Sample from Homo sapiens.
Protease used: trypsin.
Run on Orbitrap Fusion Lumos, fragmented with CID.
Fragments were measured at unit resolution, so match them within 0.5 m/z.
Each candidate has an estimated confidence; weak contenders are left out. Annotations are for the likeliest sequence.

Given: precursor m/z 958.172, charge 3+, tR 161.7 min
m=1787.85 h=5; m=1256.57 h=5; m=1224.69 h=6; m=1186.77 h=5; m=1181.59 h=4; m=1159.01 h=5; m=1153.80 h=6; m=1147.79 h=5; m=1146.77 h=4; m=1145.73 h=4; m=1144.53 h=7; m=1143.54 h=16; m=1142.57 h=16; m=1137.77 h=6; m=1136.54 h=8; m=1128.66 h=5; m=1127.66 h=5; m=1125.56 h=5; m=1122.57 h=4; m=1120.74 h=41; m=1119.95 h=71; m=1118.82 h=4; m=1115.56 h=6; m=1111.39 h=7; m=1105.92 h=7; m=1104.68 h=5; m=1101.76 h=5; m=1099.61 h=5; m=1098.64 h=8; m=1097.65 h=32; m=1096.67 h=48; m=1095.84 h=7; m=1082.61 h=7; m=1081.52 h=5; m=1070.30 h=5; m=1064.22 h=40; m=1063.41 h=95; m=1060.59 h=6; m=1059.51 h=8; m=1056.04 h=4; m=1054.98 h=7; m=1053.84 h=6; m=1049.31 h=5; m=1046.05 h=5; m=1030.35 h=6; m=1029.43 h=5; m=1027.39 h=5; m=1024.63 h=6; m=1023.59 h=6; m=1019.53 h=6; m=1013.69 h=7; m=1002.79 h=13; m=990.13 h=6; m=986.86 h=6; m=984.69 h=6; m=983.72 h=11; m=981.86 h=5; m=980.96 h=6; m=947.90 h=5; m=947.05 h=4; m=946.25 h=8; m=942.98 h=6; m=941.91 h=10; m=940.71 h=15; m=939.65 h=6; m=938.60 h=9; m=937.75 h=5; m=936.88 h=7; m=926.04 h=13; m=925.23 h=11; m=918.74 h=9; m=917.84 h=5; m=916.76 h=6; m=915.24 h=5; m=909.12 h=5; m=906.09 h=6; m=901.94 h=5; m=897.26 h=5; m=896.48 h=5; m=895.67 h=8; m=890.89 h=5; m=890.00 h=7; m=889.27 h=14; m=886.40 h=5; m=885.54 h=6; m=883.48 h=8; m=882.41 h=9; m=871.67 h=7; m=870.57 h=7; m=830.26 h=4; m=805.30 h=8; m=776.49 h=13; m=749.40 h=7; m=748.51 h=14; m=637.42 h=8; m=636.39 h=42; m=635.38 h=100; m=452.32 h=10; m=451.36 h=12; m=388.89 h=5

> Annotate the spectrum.
451.36 -> y3 +EFR, 635.38 -> y5 +PS, 748.51 -> y6 +I, 895.67 -> y7 +F, 1023.59 -> y8 +Q, 1136.54 -> y9 +L, 889.27 -> y14²⁺, 870.57 -> b5, 983.72 -> b6 +L, 1096.67 -> b7 +L, 1063.41 -> b15²⁺, 1119.95 -> b16²⁺ +I, 749.40 -> y6 M+1, 896.48 -> y7 M+1, 984.69 -> b6 M+1, 1097.65 -> b7 M+1

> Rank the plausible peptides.
(tmtpro)-FPSSFLLPDNWQLQFIPSEFR
Certainty: 99%
Other possibilities: nothing close

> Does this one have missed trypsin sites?
Zero.

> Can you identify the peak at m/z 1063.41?
Peak m/z 1063.41 -> b15²⁺: the first 15 residues (FPSSFLLPDNWQLQF), charge 2+.

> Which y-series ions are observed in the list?
y3, y5, y6, y7, y8, y9 and y14.